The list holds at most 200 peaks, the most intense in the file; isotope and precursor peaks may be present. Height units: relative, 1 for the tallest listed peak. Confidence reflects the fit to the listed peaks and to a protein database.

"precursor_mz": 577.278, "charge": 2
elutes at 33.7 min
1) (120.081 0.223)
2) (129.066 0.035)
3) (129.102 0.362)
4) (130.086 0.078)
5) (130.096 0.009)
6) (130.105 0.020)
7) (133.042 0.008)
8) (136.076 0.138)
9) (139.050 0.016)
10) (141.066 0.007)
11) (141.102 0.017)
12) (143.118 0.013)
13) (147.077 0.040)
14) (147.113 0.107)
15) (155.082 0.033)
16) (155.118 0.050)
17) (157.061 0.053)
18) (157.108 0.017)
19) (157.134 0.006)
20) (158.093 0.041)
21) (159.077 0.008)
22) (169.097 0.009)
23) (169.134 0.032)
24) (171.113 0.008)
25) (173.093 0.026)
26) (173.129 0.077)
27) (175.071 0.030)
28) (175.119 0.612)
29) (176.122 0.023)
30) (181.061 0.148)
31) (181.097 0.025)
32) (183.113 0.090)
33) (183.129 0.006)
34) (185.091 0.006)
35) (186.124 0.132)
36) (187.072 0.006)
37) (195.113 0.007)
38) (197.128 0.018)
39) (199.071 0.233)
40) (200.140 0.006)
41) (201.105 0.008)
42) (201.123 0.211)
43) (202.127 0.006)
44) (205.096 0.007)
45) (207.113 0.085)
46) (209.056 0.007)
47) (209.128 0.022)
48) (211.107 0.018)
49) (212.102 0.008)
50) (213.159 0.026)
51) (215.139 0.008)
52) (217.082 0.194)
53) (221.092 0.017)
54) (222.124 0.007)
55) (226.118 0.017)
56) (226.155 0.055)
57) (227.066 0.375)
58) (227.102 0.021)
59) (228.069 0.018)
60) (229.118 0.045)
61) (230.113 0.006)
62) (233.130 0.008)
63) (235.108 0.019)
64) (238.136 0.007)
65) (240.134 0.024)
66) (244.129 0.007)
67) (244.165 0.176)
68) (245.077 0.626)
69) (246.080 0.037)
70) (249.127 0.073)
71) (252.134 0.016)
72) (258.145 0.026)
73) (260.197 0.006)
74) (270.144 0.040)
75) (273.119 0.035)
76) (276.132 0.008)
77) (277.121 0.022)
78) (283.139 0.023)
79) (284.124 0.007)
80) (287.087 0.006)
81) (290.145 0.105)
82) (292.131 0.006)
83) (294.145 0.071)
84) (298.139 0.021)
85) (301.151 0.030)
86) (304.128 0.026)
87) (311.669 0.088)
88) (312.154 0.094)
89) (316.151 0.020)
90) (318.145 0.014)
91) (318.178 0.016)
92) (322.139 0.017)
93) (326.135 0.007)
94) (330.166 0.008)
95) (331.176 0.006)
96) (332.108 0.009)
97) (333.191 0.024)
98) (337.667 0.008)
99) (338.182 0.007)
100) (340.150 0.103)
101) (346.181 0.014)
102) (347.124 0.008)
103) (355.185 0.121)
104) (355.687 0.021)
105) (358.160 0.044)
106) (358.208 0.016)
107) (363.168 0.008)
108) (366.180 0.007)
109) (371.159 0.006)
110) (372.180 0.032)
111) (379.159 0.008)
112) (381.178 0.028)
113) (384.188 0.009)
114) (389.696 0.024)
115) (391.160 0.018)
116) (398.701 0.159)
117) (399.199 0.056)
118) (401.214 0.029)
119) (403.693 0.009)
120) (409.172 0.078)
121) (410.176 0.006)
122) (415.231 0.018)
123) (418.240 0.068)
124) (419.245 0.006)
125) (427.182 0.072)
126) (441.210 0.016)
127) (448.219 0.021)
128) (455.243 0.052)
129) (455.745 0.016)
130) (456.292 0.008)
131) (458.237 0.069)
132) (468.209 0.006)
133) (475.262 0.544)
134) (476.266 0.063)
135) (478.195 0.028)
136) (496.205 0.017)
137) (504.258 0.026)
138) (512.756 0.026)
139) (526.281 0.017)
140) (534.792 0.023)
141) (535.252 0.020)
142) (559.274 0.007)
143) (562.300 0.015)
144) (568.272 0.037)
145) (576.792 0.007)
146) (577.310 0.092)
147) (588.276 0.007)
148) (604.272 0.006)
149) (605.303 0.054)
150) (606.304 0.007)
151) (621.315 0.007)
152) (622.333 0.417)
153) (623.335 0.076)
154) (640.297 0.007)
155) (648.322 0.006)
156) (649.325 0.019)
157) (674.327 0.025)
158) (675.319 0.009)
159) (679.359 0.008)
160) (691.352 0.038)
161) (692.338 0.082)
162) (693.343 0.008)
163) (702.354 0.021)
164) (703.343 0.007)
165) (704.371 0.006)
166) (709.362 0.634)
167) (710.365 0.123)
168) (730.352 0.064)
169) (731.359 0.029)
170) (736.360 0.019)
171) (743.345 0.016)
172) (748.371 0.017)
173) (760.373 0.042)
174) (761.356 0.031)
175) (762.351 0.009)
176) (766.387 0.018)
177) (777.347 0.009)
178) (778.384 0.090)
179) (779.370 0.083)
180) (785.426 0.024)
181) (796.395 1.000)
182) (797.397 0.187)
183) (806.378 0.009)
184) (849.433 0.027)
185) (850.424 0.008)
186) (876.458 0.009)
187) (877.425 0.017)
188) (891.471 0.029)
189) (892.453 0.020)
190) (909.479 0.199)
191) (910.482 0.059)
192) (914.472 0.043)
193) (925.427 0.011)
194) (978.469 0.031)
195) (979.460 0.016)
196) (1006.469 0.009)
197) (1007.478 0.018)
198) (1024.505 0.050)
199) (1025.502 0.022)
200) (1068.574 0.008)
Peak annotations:
175.119	y1
290.145	y2
418.240	y3
475.262	y4
622.333	y5
311.669	y5++
709.362	y6
355.185	y6++
796.395	y7
398.701	y7++
909.479	y8
455.243	y8++
1024.505	y9
512.756	y9++
245.077	b2
358.160	b3
157.108	y1-H2O
158.093	y1-NH3
273.119	y2-NH3
401.214	y3-NH3
458.237	y4-NH3
605.303	y5-NH3
691.352	y6-H2O
692.338	y6-NH3
346.181	y6-H2O++
778.384	y7-H2O
779.370	y7-NH3
389.696	y7-H2O++
891.471	y8-H2O
892.453	y8-NH3
1007.478	y9-NH3
227.066	b2-H2O
340.150	b3-H2O
427.182	b4-H2O
217.082	a2
330.166	a3
568.272	p-H2O++
147.077	internal SS-CO
157.061	internal SS-H2O
173.129	internal LS-CO
175.071	internal SS
183.113	internal LS-H2O
186.124	internal GK
201.123	internal LS
205.096	internal FG
207.113	internal SF-CO
229.118	internal DL
235.108	internal SF
244.129	internal KD
292.131	internal SFG
298.139	internal DLS-H2O
301.151	internal GKD
304.128	internal SSF-H2O
316.151	internal DLS
322.139	internal SSF
333.191	internal FGK
379.159	internal SSFG
448.219	internal FGKD
120.081	F immonium
176.122	y1 isotope
202.127	internal LS isotope
228.069	b2-H2O isotope
246.080	b2 isotope
355.687	y6++ isotope
399.199	y7++ isotope
419.245	y3 isotope
455.745	y8++ isotope
476.266	y4 isotope
606.304	y5-NH3 isotope
623.335	y5 isotope
693.343	y6-NH3 isotope
710.365	y6 isotope
797.397	y7 isotope
910.482	y8 isotope
1025.502	y9 isotope
Best hit: EDLSSFGKDR
Chance of being right: 99%
Could also be: none close
Calculated monoisotopic mass: 1152.5411 Da
Protein match: ABC transporter, periplasmic substrate-binding protein (TDE_0386, Q73QQ7)
Residues: 315-324
Precursor neutral mass: 1152.541 Da
Order not fixed by the main ion series: none

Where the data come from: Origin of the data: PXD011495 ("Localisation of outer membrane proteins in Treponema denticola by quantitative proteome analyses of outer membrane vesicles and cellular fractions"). Species of origin: Treponema denticola ATCC 35405. Experimental condition: strain: ATCC 35405. Digestion: trypsin. What were the spectra measured on? Q Exactive.